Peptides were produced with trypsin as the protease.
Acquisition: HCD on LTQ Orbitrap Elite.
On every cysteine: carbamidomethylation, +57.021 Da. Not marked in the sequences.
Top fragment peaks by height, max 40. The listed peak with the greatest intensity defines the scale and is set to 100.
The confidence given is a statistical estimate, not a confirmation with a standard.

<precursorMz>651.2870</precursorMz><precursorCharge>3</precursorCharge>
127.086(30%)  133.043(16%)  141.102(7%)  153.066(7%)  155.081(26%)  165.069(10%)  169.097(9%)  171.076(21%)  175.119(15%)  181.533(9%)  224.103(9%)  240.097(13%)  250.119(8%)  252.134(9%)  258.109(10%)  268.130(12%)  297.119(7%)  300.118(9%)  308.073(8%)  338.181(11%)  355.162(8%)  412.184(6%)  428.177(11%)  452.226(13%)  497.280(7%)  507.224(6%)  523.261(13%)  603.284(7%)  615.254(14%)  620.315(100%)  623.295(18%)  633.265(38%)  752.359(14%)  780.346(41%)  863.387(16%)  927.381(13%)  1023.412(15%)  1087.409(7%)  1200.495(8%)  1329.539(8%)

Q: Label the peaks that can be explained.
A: 127.086 is a(2), 133.043 is C(cam) immonium, 141.102 is internal PA-CO, 155.081 is b(2), 169.097 is internal PA, 175.119 is y(1), 252.134 is b(3), 308.073 is internal CM(+15.99), 338.181 is y(2), 452.226 is y(3), 507.224 is b(6)-NH3, 523.261 is y(4), 603.284 is y(5)-NH3, 620.315 is y(5), 752.359 is b(8), 780.346 is y(6), 863.387 is y(7)-CH4SO, 927.381 is y(7), 1023.412 is y(8)-CH4SO, 1087.409 is y(8), 1200.495 is y(9), 1329.539 is y(10)

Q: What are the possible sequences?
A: GPPASNVELCM(+15.99)CPANYR (very strong, 99%)

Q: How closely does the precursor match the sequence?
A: Calculated m/z 651.2868 implies an error of +0.3 ppm.

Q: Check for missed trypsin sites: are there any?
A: No, none.

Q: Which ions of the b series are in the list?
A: b2, b3 and b8.

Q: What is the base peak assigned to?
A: At m/z 620.315 the ion is y(5), which denotes the last 5 residues (PANYR), charge 1+.